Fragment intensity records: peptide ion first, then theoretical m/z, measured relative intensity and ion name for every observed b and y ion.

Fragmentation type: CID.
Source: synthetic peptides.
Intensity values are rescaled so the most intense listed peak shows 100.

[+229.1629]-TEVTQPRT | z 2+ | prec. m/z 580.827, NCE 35
331.218 17 b1
373.219 19 y3
460.260 50 b2
501.278 14 y4
521.298 79 b7^2
559.329 100 b3
602.326 19 y5
660.377 24 b4
701.394 45 y6
788.435 90 b5
830.437 26 y7
885.488 2 b6

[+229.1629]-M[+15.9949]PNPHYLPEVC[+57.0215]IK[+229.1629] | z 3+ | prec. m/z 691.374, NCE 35
374.733 1 y4^2
376.276 30 y1
377.206 9 b1
411.710 51 b5^2
439.254 3 y5^2
474.258 1 b2
487.781 32 y6^2
489.360 12 y2
493.242 74 b6^2
544.323 10 y7^2
549.784 88 b7^2
588.301 14 b3
598.310 4 b8^2
625.854 8 y8^2
649.390 23 y3
662.831 31 b9^2
685.354 3 b4
712.366 16 b10^2
742.910 5 y10^2
748.459 11 y4
792.381 10 b11^2
799.932 2 y11^2
822.413 9 b5
848.458 10 y12^2
877.501 6 y5
974.554 100 y6
985.476 6 b6
1087.638 13 y7
1098.560 13 b7
1250.702 4 y8

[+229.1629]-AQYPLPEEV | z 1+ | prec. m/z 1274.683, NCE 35
429.266 24 b2
473.224 11 y4
586.308 1 y5
592.329 73 b3
683.361 12 y6
689.382 18 b4
802.466 100 b5
846.424 13 y7
899.519 1 b6
974.483 3 y8
1028.561 33 b7
1157.604 49 b8

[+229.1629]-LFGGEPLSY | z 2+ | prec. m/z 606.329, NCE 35
182.081 4 y1
269.113 21 y2
343.254 3 b1
479.250 80 y4
490.323 4 b2
547.344 3 b3
722.336 3 y7
733.408 100 b5
830.461 1 b6
869.404 3 y8
943.545 44 b7
1030.577 17 b8

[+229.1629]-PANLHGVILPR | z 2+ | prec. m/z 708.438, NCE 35
272.172 15 y2
299.208 2 y5^2
327.223 2 b1
381.727 11 b5^2
385.256 16 y3
396.248 1 y7^2
398.260 15 b2
410.237 56 b6^2
452.790 2 y8^2
459.772 100 b7^2
498.340 21 y4
509.811 5 y9^2
512.303 47 b3
516.314 57 b8^2
545.330 6 y10^2
572.856 20 b9^2
597.408 23 y5
621.382 12 b10^2
625.387 46 b4
654.430 53 y6
762.446 27 b5
791.489 58 y7
819.467 13 b6
904.573 29 y8
918.536 37 b7
1018.616 24 y9
1031.620 37 b8
1089.653 8 y10
1144.704 44 b9
1241.757 15 b10